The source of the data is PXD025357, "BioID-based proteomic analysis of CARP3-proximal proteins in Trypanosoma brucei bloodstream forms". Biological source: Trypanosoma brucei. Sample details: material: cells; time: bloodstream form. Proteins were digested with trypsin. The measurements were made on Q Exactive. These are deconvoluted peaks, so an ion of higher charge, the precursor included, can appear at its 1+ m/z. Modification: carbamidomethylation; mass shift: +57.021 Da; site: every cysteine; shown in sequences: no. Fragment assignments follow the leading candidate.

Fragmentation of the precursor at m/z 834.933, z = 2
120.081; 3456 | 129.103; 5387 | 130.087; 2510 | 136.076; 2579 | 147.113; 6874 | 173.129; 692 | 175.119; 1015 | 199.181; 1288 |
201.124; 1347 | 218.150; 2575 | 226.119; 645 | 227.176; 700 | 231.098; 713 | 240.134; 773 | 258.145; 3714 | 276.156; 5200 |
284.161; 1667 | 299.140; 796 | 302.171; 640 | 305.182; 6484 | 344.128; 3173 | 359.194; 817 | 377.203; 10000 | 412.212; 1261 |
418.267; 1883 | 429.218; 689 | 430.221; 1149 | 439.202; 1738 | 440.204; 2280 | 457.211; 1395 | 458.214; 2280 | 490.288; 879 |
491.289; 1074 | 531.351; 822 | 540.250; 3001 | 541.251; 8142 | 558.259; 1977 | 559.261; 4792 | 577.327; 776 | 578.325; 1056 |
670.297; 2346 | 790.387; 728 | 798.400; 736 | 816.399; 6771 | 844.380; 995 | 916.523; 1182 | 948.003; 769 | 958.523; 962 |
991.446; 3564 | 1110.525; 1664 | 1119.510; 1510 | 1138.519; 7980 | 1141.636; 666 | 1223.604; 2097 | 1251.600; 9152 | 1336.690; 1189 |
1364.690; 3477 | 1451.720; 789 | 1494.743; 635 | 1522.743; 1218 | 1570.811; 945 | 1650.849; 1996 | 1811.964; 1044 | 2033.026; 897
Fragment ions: 147.113 (y1+), 218.150 (y2+), 305.182 (y3+), 418.267 (y4+), 531.351 (y5+), 844.380 (b8+), 991.446 (b9+), 1138.519 (b10+), 1251.600 (b11+), 1364.690 (b12+), 1451.720 (b13+), 1522.743 (b14+), 129.103 (y1-H2O+), 130.087 (y1-NH3+), 201.124 (y2-NH3+), 1110.525 (a10+), 1223.604 (a11+), 1336.690 (a12+), 120.081 (immonium F)
Peptide call: GGVSEREEFFLISAK
Chance of being right: 0.99
Close rivals: -
Mods: none
Chemical formula: C75H117N19O24
Intensity explained: 42%
Bond coverage: 7 of 14
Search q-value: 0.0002
Organism: Trypanosoma brucei
Observed mass: 1667.851 Da
Order taken from the database: G1-E8